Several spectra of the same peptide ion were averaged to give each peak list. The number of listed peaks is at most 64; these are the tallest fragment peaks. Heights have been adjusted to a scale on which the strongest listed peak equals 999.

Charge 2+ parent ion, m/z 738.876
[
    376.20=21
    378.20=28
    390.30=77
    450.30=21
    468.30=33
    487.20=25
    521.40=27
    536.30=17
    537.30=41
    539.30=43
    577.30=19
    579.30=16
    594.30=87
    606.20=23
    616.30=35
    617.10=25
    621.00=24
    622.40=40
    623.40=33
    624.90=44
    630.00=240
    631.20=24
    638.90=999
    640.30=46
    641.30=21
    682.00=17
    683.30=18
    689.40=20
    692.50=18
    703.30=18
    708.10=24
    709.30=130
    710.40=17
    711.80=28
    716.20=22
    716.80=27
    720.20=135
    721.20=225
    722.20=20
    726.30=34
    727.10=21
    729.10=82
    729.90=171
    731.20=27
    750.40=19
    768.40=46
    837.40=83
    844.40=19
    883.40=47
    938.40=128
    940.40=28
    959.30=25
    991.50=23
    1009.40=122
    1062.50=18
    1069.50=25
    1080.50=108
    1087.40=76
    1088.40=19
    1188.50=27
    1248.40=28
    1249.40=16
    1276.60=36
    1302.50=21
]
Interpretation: VTPVAATQDGFTNR
Posterior probability: 0.99
Chemical formula: C63H101N19O22; Protein: Secretogranin-3 (Scg3, P47868); Residues: 233-246; Organism: Rattus norvegicus; Order taken from the database: P3-V4
Fragment ions: 390.30 y(3), 450.30 b(5)-H2O, 468.30 b(5), 521.40 b(6)-H2O, 537.30 y(4), 539.30 b(6), 594.30 y(5), 622.40 b(7)-H2O, 630.00 y(12)-H2O^2+, 638.90 y(12)^2+, 640.30 b(7), 641.30 b(7) iso1, 689.40 y(13)^2+, 709.30 y(6), 710.40 y(6) iso1, 729.90 prec-H2O^2+, 750.40 b(8)-H2O, 768.40 b(8), 837.40 y(7), 883.40 b(9), 938.40 y(8), 940.40 b(10), 991.50 y(9)-H2O, 1009.40 y(9), 1062.50 y(10)-H2O, 1069.50 b(11)-H2O, 1080.50 y(10), 1087.40 b(11), 1088.40 b(11) iso1, 1188.50 b(12), 1276.60 y(12), 1302.50 b(13)

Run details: Organism: Rattus norvegicus. The peptide ions were fragmented by CID. Fragments were measured at unit resolution, so match them within 0.5 m/z.